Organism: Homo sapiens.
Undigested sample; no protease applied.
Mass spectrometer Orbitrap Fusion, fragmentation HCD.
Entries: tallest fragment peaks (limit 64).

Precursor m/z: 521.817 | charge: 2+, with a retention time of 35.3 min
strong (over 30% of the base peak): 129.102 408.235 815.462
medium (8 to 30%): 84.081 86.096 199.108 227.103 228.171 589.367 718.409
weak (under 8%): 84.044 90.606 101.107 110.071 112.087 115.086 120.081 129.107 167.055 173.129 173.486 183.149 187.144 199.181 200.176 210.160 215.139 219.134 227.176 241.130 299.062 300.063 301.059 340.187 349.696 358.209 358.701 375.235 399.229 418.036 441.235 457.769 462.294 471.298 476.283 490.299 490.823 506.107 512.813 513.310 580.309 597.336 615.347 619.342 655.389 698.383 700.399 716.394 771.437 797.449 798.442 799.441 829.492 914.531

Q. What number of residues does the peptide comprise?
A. Its length is 9 residues.

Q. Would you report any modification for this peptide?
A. Nope.

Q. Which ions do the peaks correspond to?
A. y2 +TV (219.13), y3 +R (375.24), y4 +T (476.28), y5 +I (589.37), y6 +E (718.41), y7 +P (815.46), y7++ (408.24), y8 +V (914.53), y8++ (457.77), b2 +KV (228.17), y3-NH3 (358.21), y6-H2O (700.40), y7-H2O (797.45), y7-NH3 (798.44), y7-H2O++ (399.23), b2-H2O (210.16), a1 (101.11), a2 (200.18), prec-H2O++ (512.81), IT-CO internal (187.14), PE-CO internal (199.11), IT internal (215.14), PE internal (227.10), PEI internal (340.19), PEIT internal (441.24), PEITR internal (597.34), PEITRT internal (698.38), immonium E-H2O (84.04), immonium K-NH3 (84.08), immonium L/I (86.10), immonium R-NH3 (112.09)

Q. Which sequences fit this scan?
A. KVPEITRTV
Posterior probability: 99%